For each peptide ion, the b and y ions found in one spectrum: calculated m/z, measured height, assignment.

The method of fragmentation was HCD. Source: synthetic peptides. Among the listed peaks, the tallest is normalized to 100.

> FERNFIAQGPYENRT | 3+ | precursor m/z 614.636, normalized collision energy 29
-----
- 120.07 / 14 [y1]
- 276.17 / 5 [y2]
- 347.67 / 4 [b5++]
- 390.21 / 74 [y3]
- 404.21 / 5 [b6++]
- 418.70 / 22 [y7++]
- 433.22 / 9 [b3]
- 503.76 / 4 [b8++]
- 519.25 / 35 [y4]
- 532.27 / 5 [b9++]
- 547.26 / 8 [b4]
- 682.32 / 46 [y5]
- 694.33 / 36 [b5]
- 779.37 / 73 [y6]
- 807.41 / 38 [b6]
- 836.39 / 100 [y7]
- 878.45 / 46 [b7]
- 964.45 / 23 [y8]
- 1006.51 / 24 [b8]
- 1035.49 / 21 [y9]
- 1063.53 / 24 [b9]
-----

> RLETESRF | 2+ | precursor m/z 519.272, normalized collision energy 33
-----
- 166.09 / 27 [y1]
- 270.19 / 6 [b2]
- 399.24 / 22 [b3]
- 409.22 / 90 [y3]
- 436.73 / 55 [b7++]
- 500.28 / 14 [b4]
- 538.26 / 5 [y4]
- 629.33 / 100 [b5]
- 639.31 / 19 [y5]
- 716.36 / 21 [b6]
- 768.35 / 28 [y6]
- 881.44 / 40 [y7]
-----

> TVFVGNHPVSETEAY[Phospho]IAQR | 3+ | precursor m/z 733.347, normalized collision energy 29
-----
- 175.12 / 6 [y1]
- 201.12 / 27 [b2]
- 303.18 / 6 [y2]
- 348.19 / 12 [b3]
- 374.21 / 5 [y3]
- 401.19 / 2 [y6++]
- 487.30 / 7 [y4]
- 722.33 / 2 [y12++]
- 730.33 / 10 [y5]
- 790.86 / 5 [y13++]
- 801.37 / 18 [y6]
- 876.39 / 23 [y15++]
- 925.93 / 25 [y16++]
- 930.41 / 4 [y7]
- 999.46 / 100 [y17++]
- 1031.46 / 6 [y8]
- 1048.99 / 2 [y18++]
- 1247.53 / 5 [y10]
- 1443.65 / 18 [y12]
-----

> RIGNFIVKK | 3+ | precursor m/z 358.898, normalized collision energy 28
-----
- 147.11 / 14 [y1]
- 187.64 / 2 [y3++]
- 244.18 / 3 [y4++]
- 270.19 / 13 [b2]
- 275.21 / 27 [y2]
- 294.67 / 1 [b5++]
- 317.72 / 4 [y5++]
- 327.21 / 20 [b3]
- 374.28 / 53 [y3]
- 441.26 / 100 [b4]
- 487.36 / 23 [y4]
- 588.33 / 63 [b5]
- 634.43 / 4 [y5]
- 701.41 / 4 [b6]
- 800.48 / 1 [b7]
-----

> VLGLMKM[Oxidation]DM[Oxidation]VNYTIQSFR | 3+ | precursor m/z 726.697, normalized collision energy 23
-----
- 175.12 / 3 [y1]
- 213.16 / 33 [b2]
- 270.18 / 13 [b3]
- 322.19 / 3 [y2]
- 376.21 / 2 [y6++]
- 383.27 / 8 [b4]
- 409.22 / 14 [y3]
- 452.74 / 2 [b8++]
- 457.74 / 3 [y7++]
- 514.31 / 5 [b5]
- 514.76 / 2 [y8++]
- 526.25 / 16 [b9++]
- 537.28 / 29 [y4]
- 575.79 / 8 [b10++]
- 632.81 / 20 [b11++]
- 650.36 / 27 [y5]
- 695.33 / 2 [y11++]
- 714.34 / 21 [b12++]
- 751.41 / 53 [y6]
- 764.86 / 9 [b13++]
- 768.84 / 1 [y12++]
- 789.44 / 1 [b7]
- 821.41 / 2 [b14++]
- 832.89 / 10 [y13++]
- 885.44 / 2 [b15++]
- 898.41 / 26 [y14++]
- 904.46 / 5 [b8]
- 914.47 / 31 [y7]
- 928.95 / 2 [b16++]
- 954.95 / 6 [y15++]
- 983.47 / 100 [y16++]
- 1028.52 / 26 [y8]
- 1040.01 / 8 [y17++]
- 1051.50 / 6 [b9]
- 1127.58 / 3 [y9]
- 1150.57 / 6 [b10]
- 1264.61 / 4 [b11]
-----

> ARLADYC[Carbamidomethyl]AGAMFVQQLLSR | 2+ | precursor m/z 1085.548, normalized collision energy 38
-----
- 175.12 / 24 [y1]
- 228.15 / 13 [b2]
- 262.15 / 9 [y2]
- 341.23 / 5 [b3]
- 375.24 / 6 [y3]
- 412.27 / 7 [b4]
- 488.32 / 7 [y4]
- 489.73 / 4 [b9++]
- 525.25 / 12 [b10++]
- 527.29 / 100 [b5]
- 590.77 / 6 [b11++]
- 616.38 / 5 [y5]
- 664.30 / 4 [b12++]
- 690.36 / 4 [b6]
- 713.83 / 3 [b13++]
- 744.44 / 8 [y6]
- 841.89 / 4 [b15++]
- 843.50 / 9 [y7]
- 850.39 / 2 [b7]
- 921.42 / 4 [b8]
- 978.45 / 6 [b9]
- 990.57 / 9 [y8]
- 1049.48 / 17 [b10]
- 1121.61 / 8 [y9]
- 1180.52 / 16 [b11]
- 1192.65 / 4 [y10]
- 1249.67 / 19 [y11]
- 1320.71 / 16 [y12]
- 1327.59 / 12 [b12]
- 1426.66 / 7 [b13]
- 1480.74 / 10 [y13]
- 1554.72 / 4 [b14]
- 1643.80 / 19 [y14]
- 1758.83 / 1 [y15]
- 1829.87 / 2 [y16]
-----

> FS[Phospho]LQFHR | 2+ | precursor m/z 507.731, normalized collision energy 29
-----
- 175.12 / 14 [y1]
- 294.16 / 4 [y4++]
- 312.18 / 13 [y2]
- 315.07 / 2 [b2]
- 350.70 / 3 [y5++]
- 434.20 / 1 [y6++]
- 459.25 / 100 [y3]
- 587.30 / 38 [y4]
- 700.39 / 9 [y5]
- 867.39 / 1 [y6]
-----

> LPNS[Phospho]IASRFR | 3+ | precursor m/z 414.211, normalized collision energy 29
-----
- 175.12 / 38 [y1]
- 211.14 / 14 [b2]
- 283.16 / 10 [y4++]
- 318.68 / 52 [y5++]
- 322.19 / 14 [y2]
- 375.22 / 69 [y6++]
- 564.27 / 100 [y9++]
- 636.36 / 28 [y5]
- 749.44 / 7 [y6]
-----

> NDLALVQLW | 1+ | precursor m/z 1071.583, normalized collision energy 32
-----
- 205.10 / 14 [y1]
- 230.08 / 16 [b2]
- 318.18 / 11 [y2]
- 343.16 / 57 [b3]
- 414.20 / 100 [b4]
- 527.28 / 43 [b5]
- 626.35 / 18 [b6]
- 754.41 / 10 [b7]
- 867.49 / 10 [b8]
-----

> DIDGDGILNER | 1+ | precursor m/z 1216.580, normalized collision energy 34
-----
- 175.12 / 21 [y1]
- 418.20 / 3 [y3]
- 516.19 / 1 [b5]
- 531.29 / 3 [y4]
- 573.22 / 8 [b6]
- 686.30 / 6 [b7]
- 701.39 / 100 [y6]
- 799.38 / 3 [b8]
- 816.42 / 1 [y7]
- 873.44 / 72 [y8]
- 988.47 / 4 [y9]
- 1101.55 / 24 [y10]
-----

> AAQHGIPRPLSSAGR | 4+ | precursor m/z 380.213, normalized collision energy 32
-----
- 143.08 / 7 [b2]
- 175.12 / 11 [y1]
- 232.14 / 9 [y2]
- 303.18 / 10 [y3]
- 344.19 / 3 [y7++]
- 390.21 / 10 [y4]
- 416.23 / 2 [b8++]
- 416.57 / 42 [y12+++]
- 422.24 / 2 [y8++]
- 465.22 / 4 [b5]
- 470.77 / 79 [y9++]
- 477.24 / 11 [y5]
- 482.94 / 3 [y14+++]
- 521.30 / 3 [b10++]
- 527.31 / 9 [y10++]
- 555.82 / 100 [y11++]
- 578.30 / 2 [b6]
- 590.33 / 2 [y6]
- 624.35 / 47 [y12++]
- 687.38 / 30 [y7]
- 688.38 / 10 [y13++]
-----

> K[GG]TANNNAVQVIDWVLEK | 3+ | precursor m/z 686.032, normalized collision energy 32
-----
- 147.11 / 13 [y1]
- 276.16 / 12 [y2]
- 322.16 / 4 [b5++]
- 344.19 / 8 [b2]
- 379.18 / 68 [b6++]
- 389.24 / 35 [y3]
- 414.70 / 64 [b7++]
- 464.24 / 8 [b8++]
- 488.31 / 21 [y4]
- 528.27 / 11 [b9++]
- 529.27 / 14 [b4]
- 577.80 / 8 [b10++]
- 643.32 / 47 [b5]
- 674.39 / 44 [y5]
- 757.36 / 38 [b6]
- 789.41 / 66 [y6]
- 828.40 / 100 [b7]
- 902.50 / 96 [y7]
- 907.48 / 9 [y16++]
- 927.46 / 36 [b8]
- 1001.57 / 61 [y8]
- 1055.52 / 15 [b9]
- 1129.63 / 76 [y9]
- 1228.69 / 18 [y10]
- 1299.73 / 3 [y11]
-----

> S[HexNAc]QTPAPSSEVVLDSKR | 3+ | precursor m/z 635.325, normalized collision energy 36
-----
- 175.12 / 17 [y1]
- 390.25 / 33 [y3]
- 505.27 / 15 [y4]
- 516.79 / 2 [y9++]
- 560.30 / 2 [y10++]
- 608.83 / 100 [y11++]
- 618.36 / 25 [y5]
- 644.35 / 19 [y12++]
- 692.88 / 27 [y13++]
- 717.43 / 26 [y6]
- 743.40 / 20 [y14++]
- 816.49 / 15 [y7]
- 945.54 / 9 [y8]
- 1032.57 / 19 [y9]
- 1119.60 / 15 [y10]
- 1216.65 / 90 [y11]
- 1287.69 / 14 [y12]
- 1384.74 / 53 [y13]
- 1485.79 / 8 [y14]
-----

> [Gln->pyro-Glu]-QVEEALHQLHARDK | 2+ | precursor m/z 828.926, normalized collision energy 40
-----
- 147.11 / 28 [y1]
- 211.11 / 56 [b2]
- 262.14 / 15 [y2]
- 340.15 / 100 [b3]
- 418.24 / 18 [y3]
- 434.24 / 8 [y7++]
- 469.19 / 96 [b4]
- 489.28 / 38 [y4]
- 502.77 / 28 [y8++]
- 516.26 / 10 [b9++]
- 540.23 / 52 [b5]
- 559.31 / 9 [y9++]
- 626.34 / 54 [y5]
- 653.31 / 9 [b6]
- 739.42 / 80 [y6]
- 790.37 / 13 [b7]
- 867.48 / 77 [y7]
- 918.43 / 26 [b8]
- 1004.54 / 87 [y8]
- 1117.62 / 26 [y9]
- 1188.66 / 11 [y10]
-----